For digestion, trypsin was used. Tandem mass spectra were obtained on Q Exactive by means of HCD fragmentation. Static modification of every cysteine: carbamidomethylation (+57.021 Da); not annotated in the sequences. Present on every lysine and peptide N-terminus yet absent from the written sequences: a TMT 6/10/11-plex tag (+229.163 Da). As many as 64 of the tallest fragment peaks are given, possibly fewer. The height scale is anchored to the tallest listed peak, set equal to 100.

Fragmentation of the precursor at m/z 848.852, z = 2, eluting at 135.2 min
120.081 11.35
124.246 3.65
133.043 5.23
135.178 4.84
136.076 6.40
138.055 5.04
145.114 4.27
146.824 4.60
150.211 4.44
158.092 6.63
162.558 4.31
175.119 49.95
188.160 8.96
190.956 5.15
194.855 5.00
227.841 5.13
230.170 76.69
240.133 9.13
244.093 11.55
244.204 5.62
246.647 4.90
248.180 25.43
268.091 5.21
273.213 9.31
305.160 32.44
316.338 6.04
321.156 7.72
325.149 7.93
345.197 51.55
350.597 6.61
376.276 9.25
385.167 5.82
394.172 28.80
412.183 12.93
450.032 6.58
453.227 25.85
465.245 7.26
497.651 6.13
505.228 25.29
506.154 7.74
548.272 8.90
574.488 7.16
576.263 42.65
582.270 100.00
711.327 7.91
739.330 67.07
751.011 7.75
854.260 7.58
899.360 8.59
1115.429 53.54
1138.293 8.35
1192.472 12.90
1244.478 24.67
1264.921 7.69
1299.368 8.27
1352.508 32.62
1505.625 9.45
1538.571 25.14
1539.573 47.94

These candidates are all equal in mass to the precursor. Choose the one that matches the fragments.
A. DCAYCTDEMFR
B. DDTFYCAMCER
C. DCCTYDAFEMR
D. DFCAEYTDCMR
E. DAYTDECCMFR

Option A: DCAYCTDEMFR. b and y ions matched: 12 for A, 3 for B, 7 for C, 3 for D and 5 for E.

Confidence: firm
Peak labels: 120.081: F immonium, 133.043: C(cam) immonium, 136.076: Y immonium, 158.092: y1-NH3, 175.119: y1, 230.170: intact tag, 305.160: y2-NH3, 345.197: b1, 453.227: y3, 505.228: b2, 506.154: internal CTDE, 548.272: a3, 576.263: b3, 582.270: y4, 739.330: b4, 899.360: b5, 1115.429: b7, 1192.472: y9, 1244.478: b8, 1352.508: y10